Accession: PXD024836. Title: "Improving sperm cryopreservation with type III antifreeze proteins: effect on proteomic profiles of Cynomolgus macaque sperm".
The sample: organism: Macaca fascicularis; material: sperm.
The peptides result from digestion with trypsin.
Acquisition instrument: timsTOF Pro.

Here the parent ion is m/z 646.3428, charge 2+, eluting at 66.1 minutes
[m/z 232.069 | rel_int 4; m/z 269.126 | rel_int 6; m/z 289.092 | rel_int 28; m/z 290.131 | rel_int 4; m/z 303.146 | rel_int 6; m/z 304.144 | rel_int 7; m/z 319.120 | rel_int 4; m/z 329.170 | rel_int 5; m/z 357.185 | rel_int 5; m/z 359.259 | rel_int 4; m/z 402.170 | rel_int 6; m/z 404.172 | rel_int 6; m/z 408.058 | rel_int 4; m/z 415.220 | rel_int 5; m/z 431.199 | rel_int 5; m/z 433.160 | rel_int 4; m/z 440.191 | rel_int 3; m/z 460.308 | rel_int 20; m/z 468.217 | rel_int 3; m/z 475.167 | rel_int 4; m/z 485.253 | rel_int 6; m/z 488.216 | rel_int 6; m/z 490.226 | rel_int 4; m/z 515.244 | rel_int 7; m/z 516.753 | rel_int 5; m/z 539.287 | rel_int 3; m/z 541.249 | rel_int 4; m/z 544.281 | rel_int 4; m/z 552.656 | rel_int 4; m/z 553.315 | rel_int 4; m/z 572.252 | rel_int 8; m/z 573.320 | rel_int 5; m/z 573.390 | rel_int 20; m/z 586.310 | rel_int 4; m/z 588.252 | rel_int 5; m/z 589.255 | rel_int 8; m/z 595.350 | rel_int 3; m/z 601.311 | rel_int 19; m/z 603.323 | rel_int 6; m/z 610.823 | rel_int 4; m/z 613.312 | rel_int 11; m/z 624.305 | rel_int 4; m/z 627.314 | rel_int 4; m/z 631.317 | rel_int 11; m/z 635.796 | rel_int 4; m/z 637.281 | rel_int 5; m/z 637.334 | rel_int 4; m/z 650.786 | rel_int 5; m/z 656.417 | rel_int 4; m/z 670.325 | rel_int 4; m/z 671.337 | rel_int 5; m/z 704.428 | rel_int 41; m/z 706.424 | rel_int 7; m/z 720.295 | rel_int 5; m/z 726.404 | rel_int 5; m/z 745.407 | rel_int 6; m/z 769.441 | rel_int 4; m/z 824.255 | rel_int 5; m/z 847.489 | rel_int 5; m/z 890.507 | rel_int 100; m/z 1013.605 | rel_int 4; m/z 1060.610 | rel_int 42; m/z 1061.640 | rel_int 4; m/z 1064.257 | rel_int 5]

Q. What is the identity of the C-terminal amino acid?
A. Lysine (K).

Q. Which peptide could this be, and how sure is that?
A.
1. AC[Carbamidomethyl]GIWMITVLK [99%]

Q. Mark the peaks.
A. 359.26 y3, 460.31 y4, 573.39 y5, 704.43 y6, 890.51 y7, 1060.61 y9, 610.82 y10²⁺, 232.07 b2, 289.09 b3, 588.25 b5, 637.33 precursor-H2O²⁺, 357.19 internal GIW

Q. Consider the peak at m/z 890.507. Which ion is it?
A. What appears at m/z 890.507 is y7, namely the last 7 residues (WMITVLK), charge 1+.

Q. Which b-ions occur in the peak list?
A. b2, b3 and b5.

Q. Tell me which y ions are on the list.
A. y3, y4, y5, y6, y7, y9 and y10.